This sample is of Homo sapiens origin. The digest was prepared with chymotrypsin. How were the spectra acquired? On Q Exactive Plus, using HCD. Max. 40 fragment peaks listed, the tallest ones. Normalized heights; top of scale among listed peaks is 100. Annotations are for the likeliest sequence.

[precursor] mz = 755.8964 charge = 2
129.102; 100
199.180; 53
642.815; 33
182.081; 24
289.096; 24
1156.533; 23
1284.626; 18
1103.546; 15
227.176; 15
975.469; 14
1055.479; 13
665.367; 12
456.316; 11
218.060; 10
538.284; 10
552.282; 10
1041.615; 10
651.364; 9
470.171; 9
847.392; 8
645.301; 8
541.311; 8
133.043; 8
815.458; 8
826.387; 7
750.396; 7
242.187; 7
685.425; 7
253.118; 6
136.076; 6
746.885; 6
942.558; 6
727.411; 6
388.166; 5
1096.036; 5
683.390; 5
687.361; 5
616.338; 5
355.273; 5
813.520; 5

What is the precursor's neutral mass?
1509.778 Da [(m/z − 1.00728) × 2].

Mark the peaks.
182.081 = y1 | 253.118 = y2 | 470.171 = y4 | 826.387 = y7 | 1055.479 = y9 | 1156.533 = y10 | 1284.626 = y11 | 642.815 = y11(2+) | 227.176 = b2 | 355.273 = b3 | 456.316 = b4 | 685.425 = b6 | 813.520 = b7 | 942.558 = b8 | 1041.615 = b9 | 665.367 = b12(2+) | 199.180 = a2 | 746.885 = precursor-H2O(2+) | 218.060 = C(cam)G internal | 242.187 = IK internal | 289.096 = C(cam)GA internal | 388.166 = VC(cam)GA internal | 133.043 = immonium C(cam) | 136.076 = immonium Y

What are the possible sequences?
LIKTTQKEVC(cam)GAY
Assignment confidence: almost certain, 99%
Other possibilities: none

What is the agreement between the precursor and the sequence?
By calculation the m/z is 755.9003, which means an error of -5.2 ppm.